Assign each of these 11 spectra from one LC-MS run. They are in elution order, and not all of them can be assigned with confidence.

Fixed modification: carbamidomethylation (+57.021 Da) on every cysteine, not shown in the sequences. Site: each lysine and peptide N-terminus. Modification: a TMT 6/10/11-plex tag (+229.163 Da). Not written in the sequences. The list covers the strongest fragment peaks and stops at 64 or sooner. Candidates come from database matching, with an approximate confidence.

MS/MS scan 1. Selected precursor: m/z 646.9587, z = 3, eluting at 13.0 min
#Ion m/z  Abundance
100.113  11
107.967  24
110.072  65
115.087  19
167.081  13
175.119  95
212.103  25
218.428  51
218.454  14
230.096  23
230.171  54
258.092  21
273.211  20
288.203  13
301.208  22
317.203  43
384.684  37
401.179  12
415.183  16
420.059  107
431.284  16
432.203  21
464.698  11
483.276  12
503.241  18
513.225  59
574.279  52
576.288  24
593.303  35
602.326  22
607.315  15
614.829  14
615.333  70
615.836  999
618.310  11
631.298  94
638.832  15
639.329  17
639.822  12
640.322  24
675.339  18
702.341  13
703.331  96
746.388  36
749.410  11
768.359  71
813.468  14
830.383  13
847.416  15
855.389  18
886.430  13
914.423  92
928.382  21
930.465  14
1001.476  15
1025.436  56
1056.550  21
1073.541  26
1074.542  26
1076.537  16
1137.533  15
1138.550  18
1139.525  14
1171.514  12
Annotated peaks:
- y(1) +R, 175.119
- y(3) +PC, 432.203
- y(4) +A, 503.241
- y(6) +GA, 631.298
- y(7) +H, 768.359
- y(7)++, 384.684
- y(8) +C, 928.382
- y(8)++, 464.698
- y(9) +P, 1025.436
- y(9)++, 513.225
- b(1) +S, 317.203
- b(3) +PC, 574.279
- b(4) +Q[+0.9840], 703.331
- b(6) +PN, 914.423
- b(8) +PC, 1171.514
- y(3)-NH3, 415.183
- a(4), 675.339
- a(6), 886.430
- immonium H, 110.072
- cleaved tag, 230.171
Sequence: SPCQ[+0.9840]PNPCHGAAPCR
Probability: 50%
Not ruled out: SPCQPN[+0.9840]PCHGAAPCR (prob. 45%)

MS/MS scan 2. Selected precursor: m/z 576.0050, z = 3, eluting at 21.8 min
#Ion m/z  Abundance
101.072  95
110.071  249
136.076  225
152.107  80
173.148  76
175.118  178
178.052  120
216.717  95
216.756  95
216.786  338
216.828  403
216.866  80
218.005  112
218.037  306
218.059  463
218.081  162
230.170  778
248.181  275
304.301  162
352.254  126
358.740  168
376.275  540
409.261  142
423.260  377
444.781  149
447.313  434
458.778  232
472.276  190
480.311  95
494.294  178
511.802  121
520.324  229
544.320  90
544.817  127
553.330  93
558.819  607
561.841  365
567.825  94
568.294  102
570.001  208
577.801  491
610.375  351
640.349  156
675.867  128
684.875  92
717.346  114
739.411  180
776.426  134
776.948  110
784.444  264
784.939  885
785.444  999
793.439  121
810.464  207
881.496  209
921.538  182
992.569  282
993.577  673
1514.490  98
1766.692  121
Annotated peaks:
- y(1) +K, 376.275
- y(2) +A, 447.313
- y(3) +Y, 610.375
- y(4) +E, 739.411
- y(5) +A, 810.464
- y(6) +A, 881.496
- b(2)++ +KE, 358.740
- b(3)++ +E, 423.260
- b(4)++ +A, 458.778
- b(5)++ +A, 494.294
- b(6)++ +E, 558.819
- b(7)++ +Y, 640.349
- b(8)++ +A, 675.867
- prec-H2O+++, 570.001
- immonium Y, 136.076
- cleaved tag, 230.170
Sequence: KEEAAEYAK
Probability: 99%
Modifications: only the fixed ones
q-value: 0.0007

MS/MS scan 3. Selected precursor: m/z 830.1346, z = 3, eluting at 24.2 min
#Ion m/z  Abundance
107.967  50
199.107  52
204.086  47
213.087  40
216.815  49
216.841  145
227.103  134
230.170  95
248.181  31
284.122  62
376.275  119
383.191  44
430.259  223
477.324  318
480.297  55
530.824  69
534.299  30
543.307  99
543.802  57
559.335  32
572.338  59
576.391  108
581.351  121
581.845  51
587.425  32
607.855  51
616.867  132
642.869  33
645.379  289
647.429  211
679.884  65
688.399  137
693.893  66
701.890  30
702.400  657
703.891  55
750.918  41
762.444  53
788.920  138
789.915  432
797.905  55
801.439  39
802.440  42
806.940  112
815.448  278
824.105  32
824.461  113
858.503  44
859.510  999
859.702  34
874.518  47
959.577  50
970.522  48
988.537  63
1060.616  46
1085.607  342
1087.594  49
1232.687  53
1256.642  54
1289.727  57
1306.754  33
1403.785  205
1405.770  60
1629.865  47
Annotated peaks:
- y(1) +K, 376.275
- y(2) +T, 477.324
- y(3) +V, 576.391
- y(4) +A, 647.429
- y(5) +N[+0.9840], 762.444
- y(6) +P, 859.510
- y(6)++, 430.259
- y(7) +E, 988.537
- y(8) +P, 1085.607
- y(8)++, 543.307
- b(1) +K, 587.425
- b(5), 959.577
- b(5)++, 480.297
- b(6)++ +T, 530.824
- b(7)++ +T, 581.351
- b(8)++ +A, 616.867
- b(9) +G, 1289.727
- b(9)++, 645.379
- b(10) +N, 1403.785
- b(10)++, 702.400
- b(11)++ +P, 750.918
- b(12) +E, 1629.865
- b(12)++, 815.448
- y(8)-H2O++, 534.299
- b(7)-H2O++, 572.338
- b(8)-H2O++, 607.855
- b(10)-NH3++, 693.893
- b(12)-NH3++, 806.940
- prec-NH3+++, 824.461
- internal-PE-CO, 199.107
- internal-PN[+0.9840], 213.087
- internal-PE, 227.103
- internal-PN[+0.9840]A, 284.122
- internal-PN[+0.9840]AV, 383.191
- cleaved tag, 230.170
Sequence: KTEAATTAGNPEPN[+0.9840]AVTK
Probability: 99%
Modifications: deamidation on N14
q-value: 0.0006

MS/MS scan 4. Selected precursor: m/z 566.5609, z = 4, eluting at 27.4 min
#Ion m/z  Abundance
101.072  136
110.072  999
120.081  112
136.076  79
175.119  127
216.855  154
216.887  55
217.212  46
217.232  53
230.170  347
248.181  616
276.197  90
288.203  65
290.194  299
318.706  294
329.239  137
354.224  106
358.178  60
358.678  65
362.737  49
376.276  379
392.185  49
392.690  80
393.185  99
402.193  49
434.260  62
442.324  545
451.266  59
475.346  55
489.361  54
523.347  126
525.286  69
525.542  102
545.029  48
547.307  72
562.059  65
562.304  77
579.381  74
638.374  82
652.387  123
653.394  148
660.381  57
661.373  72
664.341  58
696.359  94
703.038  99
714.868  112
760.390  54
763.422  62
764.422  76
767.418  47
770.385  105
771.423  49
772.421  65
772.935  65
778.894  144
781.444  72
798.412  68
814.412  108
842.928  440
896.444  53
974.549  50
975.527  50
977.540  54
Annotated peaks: no assignments
Sequence: no confident match

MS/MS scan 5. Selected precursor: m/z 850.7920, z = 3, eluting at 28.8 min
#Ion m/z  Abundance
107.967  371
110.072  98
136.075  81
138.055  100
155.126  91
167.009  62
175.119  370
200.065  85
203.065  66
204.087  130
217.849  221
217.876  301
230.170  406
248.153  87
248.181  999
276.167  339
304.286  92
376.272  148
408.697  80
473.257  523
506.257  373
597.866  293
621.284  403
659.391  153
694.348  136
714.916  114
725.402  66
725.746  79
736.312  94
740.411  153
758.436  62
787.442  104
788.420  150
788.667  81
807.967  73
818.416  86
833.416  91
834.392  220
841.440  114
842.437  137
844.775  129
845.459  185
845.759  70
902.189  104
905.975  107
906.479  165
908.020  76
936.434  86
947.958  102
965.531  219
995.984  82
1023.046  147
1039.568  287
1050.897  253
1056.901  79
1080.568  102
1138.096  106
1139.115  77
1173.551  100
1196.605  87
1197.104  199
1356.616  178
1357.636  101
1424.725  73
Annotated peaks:
- y(1) +R, 175.119
- y(2) +T, 276.167
- y(4) +TE, 506.257
- y(5) +D, 621.284
- y(6) +N[+0.9840], 736.312
- y(8) +SL, 936.434
- y(12), 1356.616
- y(14)++ +PK, 905.975
- y(17)++ +GPL, 1039.568
- b(2) +QD, 473.257
- b(5) +GPL, 740.411
- b(7)++ +PK, 597.866
- b(9)++ +PH, 714.916
- b(10)++ +S, 758.436
- b(11)++ +V, 807.967
- b(13)++ +SL, 908.020
- b(14)++ +N[+0.9840], 965.531
- b(15)++ +D, 1023.046
- b(17)++ +TE, 1138.096
- prec-H2O+++, 844.775
- immonium H, 110.072
- cleaved tag, 230.170
- y(14)++ isotope, 906.479
Sequence: QDGPLPKPHSVSLN[+0.9840]DTETR
Probability: 99%
Modifications: deamidation on N14
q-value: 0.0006

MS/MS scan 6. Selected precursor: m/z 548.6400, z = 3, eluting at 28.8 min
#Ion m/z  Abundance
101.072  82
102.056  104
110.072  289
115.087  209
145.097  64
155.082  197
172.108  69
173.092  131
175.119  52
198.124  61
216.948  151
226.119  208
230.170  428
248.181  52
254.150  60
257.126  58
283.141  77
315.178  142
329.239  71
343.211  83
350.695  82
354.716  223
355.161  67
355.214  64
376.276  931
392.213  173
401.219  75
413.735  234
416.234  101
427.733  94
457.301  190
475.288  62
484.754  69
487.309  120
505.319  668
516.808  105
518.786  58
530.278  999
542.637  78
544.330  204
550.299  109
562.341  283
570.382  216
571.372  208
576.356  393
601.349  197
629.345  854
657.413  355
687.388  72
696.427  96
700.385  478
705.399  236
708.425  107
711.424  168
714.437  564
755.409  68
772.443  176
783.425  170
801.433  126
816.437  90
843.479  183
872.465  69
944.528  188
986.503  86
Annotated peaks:
- y(1) +K, 376.276
- y(2) +E, 505.319
- y(3) +G, 562.341
- y(5) +N[-17.0265]L, 772.443
- y(6) +A, 843.479
- y(7) +T, 944.528
- b(2) +DA, 416.234
- b(3) +N, 530.278
- b(4) +V, 629.345
- b(5) +A, 700.385
- b(6) +T, 801.433
- b(7) +A, 872.465
- y(2)-H2O, 487.309
- y(3)-H2O, 544.330
- y(4)-H2O, 657.413
- y(5)-NH3, 755.409
- b(6)-H2O, 783.425
- a(4), 601.349
- prec-H2O+++, 542.637
- internal-AT-CO, 145.097
- internal-AT-H2O, 155.082
- internal-AT, 173.092
- immonium E, 102.056
- cleaved tag, 230.170
Sequence: DANVATAN[-17.0265]LGEK
Probability: 70%
Not ruled out: another sequence or form (prob. 30%)

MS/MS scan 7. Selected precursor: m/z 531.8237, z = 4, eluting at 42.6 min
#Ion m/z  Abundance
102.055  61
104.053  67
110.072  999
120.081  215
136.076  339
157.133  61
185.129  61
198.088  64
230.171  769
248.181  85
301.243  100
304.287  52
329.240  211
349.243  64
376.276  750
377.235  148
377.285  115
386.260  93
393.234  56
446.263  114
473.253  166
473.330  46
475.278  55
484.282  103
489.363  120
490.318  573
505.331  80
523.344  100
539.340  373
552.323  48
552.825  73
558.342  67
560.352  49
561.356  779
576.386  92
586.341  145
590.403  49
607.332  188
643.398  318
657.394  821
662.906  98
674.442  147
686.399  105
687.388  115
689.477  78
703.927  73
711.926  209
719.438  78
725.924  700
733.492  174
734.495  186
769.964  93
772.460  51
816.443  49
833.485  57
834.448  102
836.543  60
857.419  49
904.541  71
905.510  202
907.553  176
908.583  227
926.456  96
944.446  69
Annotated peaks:
- y(1) +K, 376.276
- y(2) +N, 490.318
- y(3) +A, 561.356
- y(4) +L, 674.442
- y(9)++, 662.906
- y(10)++ +I, 719.438
- y(11)++ +T, 769.964
- b(3) +GEG, 473.253
- b(4) +I, 586.341
- b(5) +T, 687.388
- b(8)++ +IFR, 552.323
- b(10)++ +PL, 657.394
- b(11)++ +H, 725.924
- b(11)+++, 484.282
- y(6)-NH3, 907.553
- a(4), 558.342
- internal-LA-CO, 157.133
- internal-LA, 185.129
- immonium E, 102.055
- immonium H, 110.072
- immonium F, 120.081
- cleaved tag, 230.171
Sequence: GEGITIFRPLHLANK
Probability: 99%
Modifications: only the fixed ones
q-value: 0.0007

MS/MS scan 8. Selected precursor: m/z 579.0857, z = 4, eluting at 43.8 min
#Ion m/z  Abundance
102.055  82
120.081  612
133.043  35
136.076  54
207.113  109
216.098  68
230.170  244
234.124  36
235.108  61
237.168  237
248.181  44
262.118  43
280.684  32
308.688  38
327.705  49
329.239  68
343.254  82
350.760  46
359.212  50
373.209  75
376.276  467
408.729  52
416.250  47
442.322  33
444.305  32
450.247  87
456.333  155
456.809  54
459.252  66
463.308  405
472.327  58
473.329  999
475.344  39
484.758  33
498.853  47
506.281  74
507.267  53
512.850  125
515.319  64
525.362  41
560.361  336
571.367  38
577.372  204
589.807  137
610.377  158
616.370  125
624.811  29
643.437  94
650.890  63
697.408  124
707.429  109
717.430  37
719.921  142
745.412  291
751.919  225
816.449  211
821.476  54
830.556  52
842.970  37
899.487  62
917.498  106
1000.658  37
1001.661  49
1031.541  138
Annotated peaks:
- y(1) +K, 376.276
- y(2) +S, 463.308
- y(3) +F, 610.377
- y(4) +S, 697.408
- b(2)++ +KI, 350.760
- b(5)++ +PNI, 512.850
- b(6)++ +E, 577.372
- b(7)++ +M[+15.9949], 650.890
- b(9)++ +SD, 751.919
- b(11)-H2O++, 842.970
- immonium E, 102.055
- immonium F, 120.081
- cleaved tag, 230.170
Sequence: KIPNIEM[+15.9949]SDLSFSK with an M+1 precursor
Probability: 98%
Modifications: oxidation on M7
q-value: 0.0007

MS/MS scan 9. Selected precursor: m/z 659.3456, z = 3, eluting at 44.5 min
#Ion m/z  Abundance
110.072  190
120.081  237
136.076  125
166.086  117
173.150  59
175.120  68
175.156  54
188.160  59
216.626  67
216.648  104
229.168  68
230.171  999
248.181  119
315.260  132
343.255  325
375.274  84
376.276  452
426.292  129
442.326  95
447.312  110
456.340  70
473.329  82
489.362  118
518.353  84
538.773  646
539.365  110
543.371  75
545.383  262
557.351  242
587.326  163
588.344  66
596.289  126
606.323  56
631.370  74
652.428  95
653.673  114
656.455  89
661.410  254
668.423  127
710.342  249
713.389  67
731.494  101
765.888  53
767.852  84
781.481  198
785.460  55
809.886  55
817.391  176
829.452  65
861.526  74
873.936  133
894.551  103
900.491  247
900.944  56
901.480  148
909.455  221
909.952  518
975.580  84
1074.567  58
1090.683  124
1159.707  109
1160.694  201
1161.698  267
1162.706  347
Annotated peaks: no assignments
Sequence: unidentified

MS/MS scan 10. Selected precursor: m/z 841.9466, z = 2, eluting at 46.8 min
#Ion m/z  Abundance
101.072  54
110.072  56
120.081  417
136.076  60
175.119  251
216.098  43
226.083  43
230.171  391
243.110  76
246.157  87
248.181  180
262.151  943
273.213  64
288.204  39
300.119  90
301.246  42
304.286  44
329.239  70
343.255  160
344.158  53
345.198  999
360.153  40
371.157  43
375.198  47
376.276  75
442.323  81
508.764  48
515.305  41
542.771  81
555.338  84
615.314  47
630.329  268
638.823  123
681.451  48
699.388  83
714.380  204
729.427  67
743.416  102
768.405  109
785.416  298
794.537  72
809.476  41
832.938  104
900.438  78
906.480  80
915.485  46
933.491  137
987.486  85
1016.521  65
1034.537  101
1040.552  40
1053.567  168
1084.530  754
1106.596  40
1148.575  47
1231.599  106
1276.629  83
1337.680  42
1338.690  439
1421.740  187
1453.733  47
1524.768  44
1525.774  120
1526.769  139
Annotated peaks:
- y(1) +R, 175.119
- y(2) +S, 262.151
- y(9), 1053.567
- y(12) +GID, 1338.690
- b(1) +N[+0.9840], 345.198
- b(3) +GI, 515.305
- b(4) +D, 630.329
- b(5) +I, 743.416
- b(6) +Y, 906.480
- b(8) +SL, 1106.596
- b(11) +TVD, 1421.740
- y(3)-NH3, 360.153
- prec-H2O++, 832.938
- immonium Y, 136.076
- cleaved tag, 230.171
Sequence: N[+0.9840]GIDIYSLTVDSR
Probability: 99%
Modifications: deamidation on N1
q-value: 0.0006

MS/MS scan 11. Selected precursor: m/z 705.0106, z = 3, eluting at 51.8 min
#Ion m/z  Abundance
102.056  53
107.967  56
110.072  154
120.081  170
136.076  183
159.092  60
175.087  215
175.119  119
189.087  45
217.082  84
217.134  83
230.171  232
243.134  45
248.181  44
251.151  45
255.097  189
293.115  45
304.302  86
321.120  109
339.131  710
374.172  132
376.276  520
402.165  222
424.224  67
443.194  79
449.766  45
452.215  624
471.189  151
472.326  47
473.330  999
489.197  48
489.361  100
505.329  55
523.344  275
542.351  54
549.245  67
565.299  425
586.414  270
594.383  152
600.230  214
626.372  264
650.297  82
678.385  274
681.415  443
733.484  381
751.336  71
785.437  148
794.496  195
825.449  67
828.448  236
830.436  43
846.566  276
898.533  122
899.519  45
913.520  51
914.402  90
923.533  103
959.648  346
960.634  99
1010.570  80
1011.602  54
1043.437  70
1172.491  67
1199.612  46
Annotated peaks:
- y(1) +R, 175.119
- y(5), 549.245
- y(6) +T, 650.297
- y(7) +T, 751.336
- y(8) +Y, 914.402
- y(9) +E, 1043.437
- y(10) +E, 1172.491
- b(4), 626.372
- b(5) +W[+15.9949], 828.448
- b(8) +IEE, 1199.612
- b(6)-H2O, 923.533
- immonium E, 102.056
- immonium Y, 136.076
- immonium W, 159.092
- cleaved tag, 230.171
Sequence: APIDW[+15.9949]IEEYTTGMADR
Probability: 40%
Not ruled out: another sequence or form (prob. 60%)

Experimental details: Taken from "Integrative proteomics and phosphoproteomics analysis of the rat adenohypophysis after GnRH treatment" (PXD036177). The sample analysed here came from Rattus norvegicus. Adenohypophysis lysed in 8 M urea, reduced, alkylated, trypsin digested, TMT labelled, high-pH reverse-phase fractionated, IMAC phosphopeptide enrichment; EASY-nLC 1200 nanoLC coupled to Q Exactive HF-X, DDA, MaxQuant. The sample: material: adenohypophysis; multiplexed conditions: negative control and GnRH (gonadorelin) treated. The enzyme used for digestion was trypsin. Fragmentation was done with HCD.